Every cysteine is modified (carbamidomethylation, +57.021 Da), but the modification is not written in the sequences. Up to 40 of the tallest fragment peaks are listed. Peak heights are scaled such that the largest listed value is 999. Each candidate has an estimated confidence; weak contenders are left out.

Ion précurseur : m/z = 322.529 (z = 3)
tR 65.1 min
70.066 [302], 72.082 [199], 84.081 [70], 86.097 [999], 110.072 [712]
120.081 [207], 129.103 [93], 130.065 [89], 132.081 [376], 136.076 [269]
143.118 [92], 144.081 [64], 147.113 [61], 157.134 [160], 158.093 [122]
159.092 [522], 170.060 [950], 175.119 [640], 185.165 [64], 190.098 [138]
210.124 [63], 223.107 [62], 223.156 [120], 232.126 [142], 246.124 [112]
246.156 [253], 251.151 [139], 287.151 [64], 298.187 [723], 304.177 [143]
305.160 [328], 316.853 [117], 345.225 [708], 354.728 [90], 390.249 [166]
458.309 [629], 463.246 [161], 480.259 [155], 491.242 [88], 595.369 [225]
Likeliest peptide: WALHIVAR (confidence 99%)
Mods: none | Molecular formula: C46H72N14O9 | Theoretical neutral mass: 964.5607 Da | Intensity explained: 60% | Bonds covered: 7 of 7 | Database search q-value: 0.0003 | Protein: Importin-8 (IPO8, O15397) | Taxon: Homo sapiens | Precursor neutral mass: 964.565 Da
Labelled peaks: 72.082 = immonium V | 86.097 = immonium L/I | 110.072 = immonium H | 158.093 = y(1)-NH3 | 159.092 = immonium W | 175.119 = y(1) | 223.156 = int(LH-CO) | 246.156 = y(2) | 251.151 = int(LH) | 298.187 = y(5) 2+ | 316.853 = prec-NH3 3+ | 345.225 = y(3) | 354.728 = y(6) 2+ | 390.249 = y(7) 2+ | 458.309 = y(4) | 595.369 = y(5)

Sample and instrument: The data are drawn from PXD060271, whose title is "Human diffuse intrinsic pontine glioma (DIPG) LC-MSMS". The sample material stems from Homo sapiens. Conditions of this sample: material: cells; extract: anti-Flag immunoprecipitation. The protease used was trypsin. Acquisition: HCD on Q Exactive HF.